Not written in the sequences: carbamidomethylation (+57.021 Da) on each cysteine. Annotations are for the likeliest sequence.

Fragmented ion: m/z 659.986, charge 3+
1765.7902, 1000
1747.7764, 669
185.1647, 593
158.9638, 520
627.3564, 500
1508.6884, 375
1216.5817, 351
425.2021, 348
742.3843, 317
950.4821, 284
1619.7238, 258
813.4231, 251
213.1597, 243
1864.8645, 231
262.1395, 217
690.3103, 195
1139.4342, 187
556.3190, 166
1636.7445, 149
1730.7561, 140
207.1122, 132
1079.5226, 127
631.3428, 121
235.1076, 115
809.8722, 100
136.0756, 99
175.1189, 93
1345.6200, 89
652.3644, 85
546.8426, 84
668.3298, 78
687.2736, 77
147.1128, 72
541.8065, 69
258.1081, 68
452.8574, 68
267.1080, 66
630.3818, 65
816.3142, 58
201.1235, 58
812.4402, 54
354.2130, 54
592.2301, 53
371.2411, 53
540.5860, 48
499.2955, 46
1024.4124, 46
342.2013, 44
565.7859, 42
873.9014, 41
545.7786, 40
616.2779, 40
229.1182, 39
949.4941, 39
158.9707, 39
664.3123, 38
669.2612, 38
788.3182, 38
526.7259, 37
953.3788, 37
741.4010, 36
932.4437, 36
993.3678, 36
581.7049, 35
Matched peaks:
immonium Y: 136.0756
y1: 175.1189
a2: 185.1647
internal-VE-CO: 201.1235
b2: 213.1597
internal-VE: 229.1182
internal-EQ: 258.1081
internal-EH: 267.1080
b3: 342.2013
y3-NH3: 354.2130
y3: 371.2411
y5: 499.2955
y6: 556.3190
y7: 627.3564
y13-H2O^2+: 664.3123
y8: 742.3843
y15-H2O^2+: 809.8722
y9: 813.4231
y10: 950.4821
y11: 1079.5226
y12: 1216.5817
y13: 1345.6200
y14: 1508.6884
y15-NH3: 1619.7238
y15: 1636.7445
y16-H2O: 1747.7764
y16: 1765.7902
y17: 1864.8645
Top candidate: IVEQYEHEHAN[+0.9840]AGGAPVR
Probability: 99%
Modified residues: deamidation on N11
Theoretical neutral mass: 1976.9341 Da
Explained intensity: 65%
Protein match: Proton-translocating NADH-quinone oxidoreductase, chain M (NCAV_0273, A0A2K5APB4)
Residues: 100-117
Organism: Candidatus Nitrosocaldus
Residues whose order the peaks leave open: G14-A15, P16-V17

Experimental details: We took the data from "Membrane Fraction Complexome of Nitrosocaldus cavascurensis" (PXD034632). Material from Candidatus Nitrosocaldus cavascurensis was analysed. Conditions of this sample: material: cell membrane fraction; medium: freshwater medium with 1 mM ammonium chloride and 1 mM pyruvate; setting: bioreactor batch culture at 68 °C, pH 7.0; extract: n-dodecyl-beta-D-maltoside solubilized membrane proteins, blue-native PAGE gel bands. Protease for the digest: trypsin. Measured on Q Exactive HF. Fragment m/z values are singly charged equivalents where a charge could be assigned, and as recorded otherwise.